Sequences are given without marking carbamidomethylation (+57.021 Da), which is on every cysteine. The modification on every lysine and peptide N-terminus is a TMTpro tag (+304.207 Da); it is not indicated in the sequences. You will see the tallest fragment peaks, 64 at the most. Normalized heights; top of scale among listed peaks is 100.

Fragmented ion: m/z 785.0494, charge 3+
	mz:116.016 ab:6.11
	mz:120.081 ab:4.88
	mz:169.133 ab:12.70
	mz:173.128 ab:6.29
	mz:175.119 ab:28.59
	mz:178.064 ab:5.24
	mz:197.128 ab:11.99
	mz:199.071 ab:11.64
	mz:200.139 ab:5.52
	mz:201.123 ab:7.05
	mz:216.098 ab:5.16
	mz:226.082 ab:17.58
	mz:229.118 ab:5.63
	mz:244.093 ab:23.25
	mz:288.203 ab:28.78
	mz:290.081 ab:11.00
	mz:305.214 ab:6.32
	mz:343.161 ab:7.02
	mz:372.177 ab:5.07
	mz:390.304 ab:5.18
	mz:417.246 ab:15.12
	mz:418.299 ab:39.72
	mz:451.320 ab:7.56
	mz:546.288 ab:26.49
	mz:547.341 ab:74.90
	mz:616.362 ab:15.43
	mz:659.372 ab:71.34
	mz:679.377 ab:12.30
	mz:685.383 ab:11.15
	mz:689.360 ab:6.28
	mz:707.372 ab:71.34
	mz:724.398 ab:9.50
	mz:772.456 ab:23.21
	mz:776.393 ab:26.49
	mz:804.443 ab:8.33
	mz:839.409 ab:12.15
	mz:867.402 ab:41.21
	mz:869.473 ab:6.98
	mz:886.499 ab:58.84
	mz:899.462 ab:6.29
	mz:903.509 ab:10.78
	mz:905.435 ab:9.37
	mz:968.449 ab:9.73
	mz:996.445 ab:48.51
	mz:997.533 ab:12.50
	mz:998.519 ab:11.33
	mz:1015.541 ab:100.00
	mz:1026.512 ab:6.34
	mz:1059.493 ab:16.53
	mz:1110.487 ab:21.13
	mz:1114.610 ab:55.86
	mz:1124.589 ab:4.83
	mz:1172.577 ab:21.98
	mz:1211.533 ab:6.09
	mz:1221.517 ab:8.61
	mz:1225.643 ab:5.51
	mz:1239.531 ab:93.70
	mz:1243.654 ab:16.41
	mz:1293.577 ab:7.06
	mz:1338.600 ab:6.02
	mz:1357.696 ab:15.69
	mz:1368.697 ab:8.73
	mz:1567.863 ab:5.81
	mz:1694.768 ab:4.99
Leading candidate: LECCENEVENIIEEIR
Probability: 99%
PTMs: only the fixed ones
Theoretical neutral mass: 2352.1262 Da
Mass error: +0.1 ppm
Matched intensity: 81%
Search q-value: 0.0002
Organism: Rattus norvegicus
Measured neutral mass: 2352.126 Da
Order taken from the database: none
Peak identities: 175.119: y1 | 288.203: y2 | 417.246: y3 | 546.288: y4 | 659.372: y5 | 772.456: y6 | 886.499: y7 | 1015.541: y8 | 1114.610: y9 | 1243.654: y10 | 1357.696: y11 | 418.299: b1 | 547.341: b2 | 707.372: b3 | 867.402: b4 | 996.445: b5 | 1110.487: b6 | 1239.531: b7 | 1338.600: b8 | 1694.768: b11 | 869.473: y7-NH3 | 997.533: y8-H2O | 998.519: y8-NH3 | 1225.643: y10-H2O | 689.360: b3-H2O | 1221.517: b7-H2O | 390.304: a1 | 679.377: a3 | 839.409: a4 | 968.449: a5 | 1211.533: a7 | 201.123: int EV-CO | 216.098: int EN-CO | 226.082: int EN-H2O | 229.118: int EV | 244.093: int EN | 290.081: int EC | 343.161: int NEV | 372.177: int IEE | 305.214: tag ion

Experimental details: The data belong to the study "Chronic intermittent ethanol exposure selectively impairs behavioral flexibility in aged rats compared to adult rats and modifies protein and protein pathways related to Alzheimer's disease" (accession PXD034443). Source organism: Rattus norvegicus. The sample: material: hippocampus; time: young adult (8 weeks old at start); tmt mix: ethanol gavage and water gavage rats; fraction: 7. Proteins were proteolysed with trypsin. Run on Q Exactive HF.